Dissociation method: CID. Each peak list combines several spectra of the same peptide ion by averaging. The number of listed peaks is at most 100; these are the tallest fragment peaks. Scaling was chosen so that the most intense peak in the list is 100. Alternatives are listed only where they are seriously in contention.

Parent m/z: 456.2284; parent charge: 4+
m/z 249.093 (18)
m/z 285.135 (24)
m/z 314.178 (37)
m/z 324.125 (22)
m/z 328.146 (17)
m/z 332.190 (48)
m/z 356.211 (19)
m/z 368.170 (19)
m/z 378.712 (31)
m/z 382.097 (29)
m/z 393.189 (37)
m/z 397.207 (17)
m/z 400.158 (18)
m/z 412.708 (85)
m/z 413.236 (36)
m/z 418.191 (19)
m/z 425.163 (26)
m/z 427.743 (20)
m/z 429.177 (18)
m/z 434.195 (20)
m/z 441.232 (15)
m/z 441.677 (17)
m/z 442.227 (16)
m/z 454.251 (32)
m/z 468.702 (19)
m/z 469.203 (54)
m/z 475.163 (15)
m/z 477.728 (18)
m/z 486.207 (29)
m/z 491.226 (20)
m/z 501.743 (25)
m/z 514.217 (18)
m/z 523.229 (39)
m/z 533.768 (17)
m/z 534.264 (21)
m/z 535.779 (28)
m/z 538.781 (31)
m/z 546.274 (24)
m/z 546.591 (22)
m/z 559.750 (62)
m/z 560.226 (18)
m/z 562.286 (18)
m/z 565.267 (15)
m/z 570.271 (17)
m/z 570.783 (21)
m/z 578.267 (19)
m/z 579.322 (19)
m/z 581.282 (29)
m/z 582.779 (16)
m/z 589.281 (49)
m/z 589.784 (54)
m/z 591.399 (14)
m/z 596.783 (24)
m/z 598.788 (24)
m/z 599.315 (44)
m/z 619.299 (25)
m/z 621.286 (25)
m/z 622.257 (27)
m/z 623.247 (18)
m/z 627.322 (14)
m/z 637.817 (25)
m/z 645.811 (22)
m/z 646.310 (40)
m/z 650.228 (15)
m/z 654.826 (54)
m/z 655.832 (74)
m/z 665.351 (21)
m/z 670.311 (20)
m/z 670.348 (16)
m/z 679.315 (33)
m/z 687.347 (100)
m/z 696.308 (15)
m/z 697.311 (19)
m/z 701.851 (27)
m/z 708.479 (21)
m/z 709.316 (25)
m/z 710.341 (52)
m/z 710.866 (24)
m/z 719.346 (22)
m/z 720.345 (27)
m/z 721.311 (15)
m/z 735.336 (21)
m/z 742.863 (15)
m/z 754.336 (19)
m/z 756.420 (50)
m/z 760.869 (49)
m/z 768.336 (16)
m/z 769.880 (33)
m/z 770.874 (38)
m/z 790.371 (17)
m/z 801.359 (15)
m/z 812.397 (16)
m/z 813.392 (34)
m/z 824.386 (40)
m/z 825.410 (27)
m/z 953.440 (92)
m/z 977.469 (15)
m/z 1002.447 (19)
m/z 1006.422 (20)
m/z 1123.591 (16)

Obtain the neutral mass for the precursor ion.
Take the m/z, subtract 1.00728, multiply what remains by 4, and you get 1820.884 Da.

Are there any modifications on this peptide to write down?
No, nothing to report.

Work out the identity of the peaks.
y3: 332.19
y6: 687.35
y7: 824.39
y7^2: 412.71
y8: 953.44
y9^2: 533.77
y11^2: 654.83
y12^2: 719.35
y13^2: 769.88
b4: 514.22
b5: 627.32
y3-H2O: 314.18
y6-NH3: 670.31
y8-NH3^2: 468.70
y10-H2O^2: 589.28
y10-NH3^2: 589.78
y11-H2O^2: 645.81
y11-NH3^2: 646.31
y12-H2O^2: 710.34
y13-H2O^2: 760.87
b13-NH3^2: 801.36
a5: 599.32
int(PTE): 328.15
int(LEL): 356.21
int(PTEL): 441.23
int(PTELE): 570.27
y9^2 13C: 534.26

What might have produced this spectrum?
1. WPTELELEHAFHQGK, probability 99%